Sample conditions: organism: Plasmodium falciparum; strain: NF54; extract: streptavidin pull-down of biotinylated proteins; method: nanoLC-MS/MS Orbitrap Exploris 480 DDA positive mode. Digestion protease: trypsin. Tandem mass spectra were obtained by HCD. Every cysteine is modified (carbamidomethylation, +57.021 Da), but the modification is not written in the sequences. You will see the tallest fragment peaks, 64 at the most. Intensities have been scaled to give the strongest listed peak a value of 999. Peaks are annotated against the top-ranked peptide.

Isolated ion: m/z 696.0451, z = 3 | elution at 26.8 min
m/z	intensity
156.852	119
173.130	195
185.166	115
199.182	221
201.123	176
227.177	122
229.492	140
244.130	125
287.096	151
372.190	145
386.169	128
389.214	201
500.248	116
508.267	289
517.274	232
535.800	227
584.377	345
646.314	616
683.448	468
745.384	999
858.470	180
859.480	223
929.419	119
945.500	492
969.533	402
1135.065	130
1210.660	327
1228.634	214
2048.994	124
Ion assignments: {"389.214": "y3", "517.274": "y4", "646.314": "y5", "745.384": "y6", "858.470": "y7", "945.500": "y8", "584.377": "b6", "683.448": "b7", "969.533": "b11", "535.800": "b12^2+", "244.130": "y2-NH3", "372.190": "y3-NH3", "500.248": "y4-NH3", "173.130": "SL-CO internal", "201.123": "SL internal", "386.169": "EQQ internal"}
Candidate sequences:
1. KGAITIVGGGDTASLVEQQNK - high
Formula: C88H152N26O32 | Theoretical neutral mass: 2085.1066 Da | Share of listed intensity explained: 69% | Bonds covered: 10 of 20 | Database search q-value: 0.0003 | Measured neutral mass: 2085.113 Da | Residues whose order the peaks leave open: K1-I6, G8-D11, Q19-K21